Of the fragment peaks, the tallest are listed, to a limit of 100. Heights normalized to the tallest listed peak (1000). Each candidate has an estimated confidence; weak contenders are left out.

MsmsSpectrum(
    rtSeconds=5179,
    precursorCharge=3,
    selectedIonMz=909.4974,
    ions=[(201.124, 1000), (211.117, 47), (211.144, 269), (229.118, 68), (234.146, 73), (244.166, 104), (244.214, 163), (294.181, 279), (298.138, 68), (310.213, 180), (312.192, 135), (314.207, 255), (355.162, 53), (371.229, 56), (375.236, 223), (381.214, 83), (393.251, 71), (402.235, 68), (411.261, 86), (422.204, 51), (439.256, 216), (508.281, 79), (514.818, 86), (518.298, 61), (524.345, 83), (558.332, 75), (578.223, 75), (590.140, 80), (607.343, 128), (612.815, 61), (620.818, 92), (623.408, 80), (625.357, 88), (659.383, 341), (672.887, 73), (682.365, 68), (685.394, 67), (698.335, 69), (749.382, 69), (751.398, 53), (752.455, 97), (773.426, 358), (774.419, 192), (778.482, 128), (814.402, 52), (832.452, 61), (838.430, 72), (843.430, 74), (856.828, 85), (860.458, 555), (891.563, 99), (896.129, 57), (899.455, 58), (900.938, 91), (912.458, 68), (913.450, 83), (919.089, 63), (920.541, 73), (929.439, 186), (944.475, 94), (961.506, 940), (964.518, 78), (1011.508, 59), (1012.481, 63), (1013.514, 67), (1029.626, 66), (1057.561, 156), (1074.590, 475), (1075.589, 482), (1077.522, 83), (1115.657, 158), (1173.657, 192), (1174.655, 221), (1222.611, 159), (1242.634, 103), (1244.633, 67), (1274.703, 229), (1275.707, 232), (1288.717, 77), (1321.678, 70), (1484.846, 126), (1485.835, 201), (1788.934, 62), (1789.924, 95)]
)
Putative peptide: TVIPIVESVGC(cam)SPITVLTSNGNLTVR (firm)
Mods: carbamidomethylation on C11 | Calculated monoisotopic mass: 2725.4684 Da | Mass error: +0.7 ppm | Backbone bonds with an ion: 16 of 25 | Organism: Entamoeba histolytica | Observed mass: 2725.470 Da | Order taken from the database: T1-V2, S8-V9, G10-S12, P13-I14, G21-L23, T24-R26
Peak annotations: 201.124 -> b2, 211.144 -> int(IP), 229.118 -> int(VE), 294.181 -> int(PIT-H2O), 310.213 -> int(VIP), 312.192 -> int(PIT), 314.207 -> b3, 375.236 -> y3, 393.251 -> b4-H2O, 411.261 -> b4, 439.256 -> int(PIVE), 524.345 -> b5, 623.408 -> b6, 625.357 -> int(PIVESV), 659.383 -> y6, 685.394 -> y13-H2O^2, 752.455 -> b7, 773.426 -> y7, 843.430 -> y8-NH3, 860.458 -> y8, 920.541 -> b9-H2O, 944.475 -> y9-NH3, 961.506 -> y9, 1057.561 -> y10-NH3, 1074.590 -> y10, 1075.589 -> y10+i, 1173.657 -> y11, 1174.655 -> y11+i, 1242.634 -> b12, 1274.703 -> y12, 1275.707 -> y12+i, 1321.678 -> b13-H2O, 1484.846 -> y14, 1788.934 -> y17, 1789.924 -> y17+i

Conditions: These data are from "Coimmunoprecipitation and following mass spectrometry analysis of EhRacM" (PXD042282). The origin of the sample is Entamoeba histolytica HM-1:IMSS. Sample details: strain: HM-1:IMSS; material: trophozoites; genotype: HA-EhRacM overexpression; treatment: DSP crosslinking; medium: BIS medium; extract: anti-HA co-immunoprecipitation eluate. The protein sample was treated with trypsin for digestion. Source instrument: Orbitrap Fusion Lumos.